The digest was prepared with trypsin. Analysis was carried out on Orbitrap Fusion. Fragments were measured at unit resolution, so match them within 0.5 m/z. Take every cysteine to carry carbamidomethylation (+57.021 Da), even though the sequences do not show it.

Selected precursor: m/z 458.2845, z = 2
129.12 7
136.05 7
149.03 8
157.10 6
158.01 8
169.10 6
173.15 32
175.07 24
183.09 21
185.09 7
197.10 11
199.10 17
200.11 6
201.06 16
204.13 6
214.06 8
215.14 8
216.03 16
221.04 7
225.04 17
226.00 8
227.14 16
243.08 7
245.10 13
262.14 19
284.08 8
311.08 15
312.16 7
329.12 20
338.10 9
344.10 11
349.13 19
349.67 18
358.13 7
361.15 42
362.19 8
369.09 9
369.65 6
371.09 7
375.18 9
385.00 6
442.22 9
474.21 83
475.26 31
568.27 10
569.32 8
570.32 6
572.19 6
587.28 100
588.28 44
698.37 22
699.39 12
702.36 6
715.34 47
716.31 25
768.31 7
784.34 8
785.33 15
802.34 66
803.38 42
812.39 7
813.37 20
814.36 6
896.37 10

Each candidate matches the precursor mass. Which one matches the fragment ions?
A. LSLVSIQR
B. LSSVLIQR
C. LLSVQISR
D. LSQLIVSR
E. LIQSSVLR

The answer is D, LSQLIVSR.

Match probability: 0.99
Assigned peaks:
m/z 175.07: y1
m/z 262.14: y2
m/z 361.15: y3
m/z 474.21: y4
m/z 587.28: y5
m/z 715.34: y6
m/z 358.13: y6 2+
m/z 802.34: y7
m/z 201.06: b2
m/z 329.12: b3
m/z 442.22: b4
m/z 157.10: y1-H2O
m/z 158.01: y1-NH3
m/z 245.10: y2-NH3
m/z 344.10: y3-NH3
m/z 698.37: y6-NH3
m/z 183.09: b2-H2O
m/z 311.08: b3-H2O
m/z 173.15: a2
m/z 362.19: y3 isotope
m/z 475.26: y4 isotope
m/z 588.28: y5 isotope
m/z 699.39: y6-NH3 isotope
m/z 716.31: y6 isotope
m/z 803.38: y7 isotope